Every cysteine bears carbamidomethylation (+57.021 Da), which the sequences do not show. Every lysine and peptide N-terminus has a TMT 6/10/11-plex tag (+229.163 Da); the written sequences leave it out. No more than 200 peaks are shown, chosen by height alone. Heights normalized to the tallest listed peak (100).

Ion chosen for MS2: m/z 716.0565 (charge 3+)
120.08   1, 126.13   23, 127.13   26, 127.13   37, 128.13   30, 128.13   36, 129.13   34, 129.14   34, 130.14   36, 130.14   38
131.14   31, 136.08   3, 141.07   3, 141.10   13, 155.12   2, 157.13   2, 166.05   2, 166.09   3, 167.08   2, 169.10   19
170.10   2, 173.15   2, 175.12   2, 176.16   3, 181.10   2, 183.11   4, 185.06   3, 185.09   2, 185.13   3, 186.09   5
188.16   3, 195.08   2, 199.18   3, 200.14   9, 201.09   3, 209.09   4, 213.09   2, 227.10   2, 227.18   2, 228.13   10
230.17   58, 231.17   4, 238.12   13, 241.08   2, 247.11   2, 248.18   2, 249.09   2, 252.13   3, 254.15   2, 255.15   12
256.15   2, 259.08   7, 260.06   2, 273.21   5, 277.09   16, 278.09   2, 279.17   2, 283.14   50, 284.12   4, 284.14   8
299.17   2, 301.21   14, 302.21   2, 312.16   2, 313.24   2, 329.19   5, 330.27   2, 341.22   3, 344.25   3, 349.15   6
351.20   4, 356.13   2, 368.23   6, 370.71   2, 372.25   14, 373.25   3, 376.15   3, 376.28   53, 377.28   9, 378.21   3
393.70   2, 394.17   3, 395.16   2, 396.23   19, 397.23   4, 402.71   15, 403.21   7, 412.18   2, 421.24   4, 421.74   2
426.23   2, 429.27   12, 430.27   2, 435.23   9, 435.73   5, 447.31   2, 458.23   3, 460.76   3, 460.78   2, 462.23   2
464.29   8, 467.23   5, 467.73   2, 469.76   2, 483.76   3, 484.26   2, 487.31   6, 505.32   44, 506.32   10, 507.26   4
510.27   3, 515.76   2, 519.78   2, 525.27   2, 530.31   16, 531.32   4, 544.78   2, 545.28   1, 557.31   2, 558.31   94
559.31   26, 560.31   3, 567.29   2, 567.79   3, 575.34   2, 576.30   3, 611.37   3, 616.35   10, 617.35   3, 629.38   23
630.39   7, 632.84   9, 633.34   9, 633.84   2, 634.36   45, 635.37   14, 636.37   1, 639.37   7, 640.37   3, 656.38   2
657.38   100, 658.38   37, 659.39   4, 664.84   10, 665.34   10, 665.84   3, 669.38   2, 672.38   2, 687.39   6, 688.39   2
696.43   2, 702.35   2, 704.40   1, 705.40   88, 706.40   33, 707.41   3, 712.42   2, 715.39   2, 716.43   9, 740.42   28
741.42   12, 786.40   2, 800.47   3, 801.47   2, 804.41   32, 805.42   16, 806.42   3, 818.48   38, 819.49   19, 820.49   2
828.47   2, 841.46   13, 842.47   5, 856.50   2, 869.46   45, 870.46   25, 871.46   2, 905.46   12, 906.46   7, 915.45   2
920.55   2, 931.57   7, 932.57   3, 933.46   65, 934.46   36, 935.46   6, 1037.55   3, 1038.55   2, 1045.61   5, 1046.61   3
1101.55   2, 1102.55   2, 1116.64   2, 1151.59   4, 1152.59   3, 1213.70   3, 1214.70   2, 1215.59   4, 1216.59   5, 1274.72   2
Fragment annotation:
tag reporter	126.13
tag reporter	127.13
tag reporter	127.13
tag reporter	128.13
tag reporter	128.13
tag reporter	129.13
tag reporter	129.14
tag reporter	130.14
tag reporter	130.14
tag reporter	131.14
internal-PA-CO	141.10
internal-LA-CO	157.13
internal-PA	169.10
internal-PA isotope	170.10
internal-LA	185.13
internal-AN	186.09
internal-LL-CO	199.18
internal-NL-CO	200.14
internal-AE	201.09
internal-EP-H2O	209.09
internal-EP	227.10
internal-LL	227.18
internal-NL	228.13
cleaved tag	230.17
cleaved tag isotope	231.17
internal-VM[+15.9949]	247.11
internal-M[+15.9949]E-CO	249.09
internal-M[+15.9949]E-H2O	259.08
a1+	273.21
internal-M[+15.9949]E	277.09
internal-M[+15.9949]E isotope	278.09
internal-PAN	283.14
internal-PAN isotope	284.14
internal-ANL	299.17
b1+	301.21
b1+ isotope	302.21
internal-NLL	341.22
a2+	344.25
b2+	372.25
b2+ isotope	373.25
internal-EVM[+15.9949]	376.15
y1+	376.28
y1+ isotope	377.28
internal-PANL	396.23
internal-PANL isotope	397.23
internal-EPAN	412.18
b3+	429.27
b3+ isotope	430.27
y2-H2O+	487.31
y2+	505.32
y2+ isotope	506.32
a4+	530.31
a4+ isotope	531.32
b4+	558.31
b4+ isotope	559.31
b4+ 2nd isotope	560.31
y3-H2O+	616.35
y3-H2O+ isotope	617.35
a5+	629.38
a5+ isotope	630.39
y3+	634.36
y3+ isotope	635.37
y3+ 2nd isotope	636.37
b5-H2O+	639.37
b5-H2O+ isotope	640.37
b5+	657.38
b5+ isotope	658.38
b5+ 2nd isotope	659.39
y4-H2O+	687.39
y4-H2O+ isotope	688.39
y4+	705.40
y4+ isotope	706.40
y4+ 2nd isotope	707.41
b6-CH4SO+	740.42
b6-CH4SO+ isotope	741.42
b6-H2O+	786.40
y5-H2O+	800.47
y5-H2O+ isotope	801.47
b6+	804.41
b6+ isotope	805.42
b6+ 2nd isotope	806.42
y5+	818.48
y5+ isotope	819.49
y5+ 2nd isotope	820.49
b7-CH4SO+	869.46
b7-CH4SO+ isotope	870.46
b7-CH4SO+ 2nd isotope	871.46
a7+	905.46
a7+ isotope	906.46
b7-H2O+	915.45
y6+	931.57
y6+ isotope	932.57
b7+	933.46
b7+ isotope	934.46
b7+ 2nd isotope	935.46
b9-CH4SO+	1037.55
b9-CH4SO+ isotope	1038.55
y7+	1045.61
y7+ isotope	1046.61
b9+	1101.55
b9+ isotope	1102.55
y8+	1116.64
b10-CH4SO+	1151.59
b10-CH4SO+ isotope	1152.59
y9+	1213.70
y9+ isotope	1214.70
b10+	1215.59
b10+ isotope	1216.59
Top candidate: AAGEVM[+15.9949]EPANLLAEEK (very high)
Modifications: oxidation on M6
Chemical formula: C87[13C]8H158N20[15N]2O31S
Matched intensity: 84%
Bond coverage: 15 of 15
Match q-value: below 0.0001
From protein: V-type proton ATPase subunit D (Atp6v1d, P57746)
Residues: 225-240
Protein's organism: Mus musculus
Precursor neutral mass: 2145.148 Da

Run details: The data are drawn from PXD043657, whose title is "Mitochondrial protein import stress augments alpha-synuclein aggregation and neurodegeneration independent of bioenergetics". In terms of species, the sample is from Mus musculus. Recorded for this sample: material: spinal cord, Triton X-100 insoluble fraction; extract: 0.5% Triton X-100 insoluble fraction. Protease for the digest: trypsin. The mass spectrometer was Orbitrap Fusion Lumos.